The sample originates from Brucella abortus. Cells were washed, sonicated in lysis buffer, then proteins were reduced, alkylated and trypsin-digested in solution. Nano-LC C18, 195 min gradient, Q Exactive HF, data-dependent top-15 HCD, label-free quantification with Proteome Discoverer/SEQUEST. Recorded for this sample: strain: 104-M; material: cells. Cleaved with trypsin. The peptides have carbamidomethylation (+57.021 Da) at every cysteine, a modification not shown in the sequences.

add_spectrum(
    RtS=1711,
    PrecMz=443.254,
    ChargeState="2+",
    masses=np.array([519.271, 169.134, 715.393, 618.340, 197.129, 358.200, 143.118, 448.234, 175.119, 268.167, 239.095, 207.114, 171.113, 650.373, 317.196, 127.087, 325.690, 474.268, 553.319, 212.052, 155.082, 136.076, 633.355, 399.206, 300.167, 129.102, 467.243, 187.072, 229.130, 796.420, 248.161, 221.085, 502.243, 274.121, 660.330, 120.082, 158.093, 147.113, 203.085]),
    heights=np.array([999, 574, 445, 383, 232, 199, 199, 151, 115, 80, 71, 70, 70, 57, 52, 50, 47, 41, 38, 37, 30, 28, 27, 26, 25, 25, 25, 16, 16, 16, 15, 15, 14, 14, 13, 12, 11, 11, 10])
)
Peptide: AVPVAMAAR
Est. probability: 99%
Modified residues: none; Molecular formula: C38H68N12O10S; Calculated mass: 884.4902 Da; Intensity explained: 85%; Cleavages seen: 6 of 8; From protein: Acetyl-CoA hydrolase/transferase family protein (BruAb1_1062, Q57D74); Stretches of unproven order: A1-V2
Identified fragments: 143.118 -> a2, 158.093 -> y1-17, 169.134 -> int VP-28, 171.113 -> b2, 175.119 -> y1, 197.129 -> int VP, 203.085 -> int AM, 229.130 -> y2-17, 268.167 -> b3, 274.121 -> int AMA, 300.167 -> y3-17, 317.196 -> y3, 358.200 -> y7^2, 399.206 -> int PVAM, 448.234 -> y4, 502.243 -> y5-17, 519.271 -> y5, 618.340 -> y6, 715.393 -> y7